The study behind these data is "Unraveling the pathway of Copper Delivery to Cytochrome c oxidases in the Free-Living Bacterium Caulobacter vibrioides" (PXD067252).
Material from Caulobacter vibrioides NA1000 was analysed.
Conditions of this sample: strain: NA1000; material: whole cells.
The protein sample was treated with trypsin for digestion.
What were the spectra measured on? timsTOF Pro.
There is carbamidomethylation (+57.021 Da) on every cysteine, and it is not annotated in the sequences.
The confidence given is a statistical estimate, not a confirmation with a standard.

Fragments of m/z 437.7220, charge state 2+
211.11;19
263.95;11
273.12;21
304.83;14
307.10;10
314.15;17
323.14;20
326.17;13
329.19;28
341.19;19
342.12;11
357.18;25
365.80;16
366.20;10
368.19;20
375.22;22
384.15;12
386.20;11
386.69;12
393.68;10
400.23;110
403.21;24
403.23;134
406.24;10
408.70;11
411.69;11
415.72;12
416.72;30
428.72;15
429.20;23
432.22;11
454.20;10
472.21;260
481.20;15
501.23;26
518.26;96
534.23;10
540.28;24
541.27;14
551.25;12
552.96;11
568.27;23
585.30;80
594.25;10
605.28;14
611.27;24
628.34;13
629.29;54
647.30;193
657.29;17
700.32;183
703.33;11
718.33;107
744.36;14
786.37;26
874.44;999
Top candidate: AREDIDR 0.99
Formula: C34H59N13O14
Calculated mass: 873.4304 Da
Precursor mass error: -1.1 ppm
Intensity explained: 75%
Bond coverage: 5 of 6
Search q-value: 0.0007
Precursor neutral mass: 873.429 Da
Labelled peaks: 403.23 = y3, 518.26 = y4, 647.30 = y5, 357.18 = b3, 472.21 = b4, 585.30 = b5, 700.32 = b6, 273.12 = y2-NH3, 386.20 = y3-NH3, 501.23 = y4-NH3, 629.29 = y5-H2O, 786.37 = y6-NH3, 393.68 = y6-NH3(2+), 211.11 = b2-NH3, 454.20 = b4-H2O, 568.27 = b5-NH3, 329.19 = a3, 428.72 = p-H2O(2+), 874.44 = p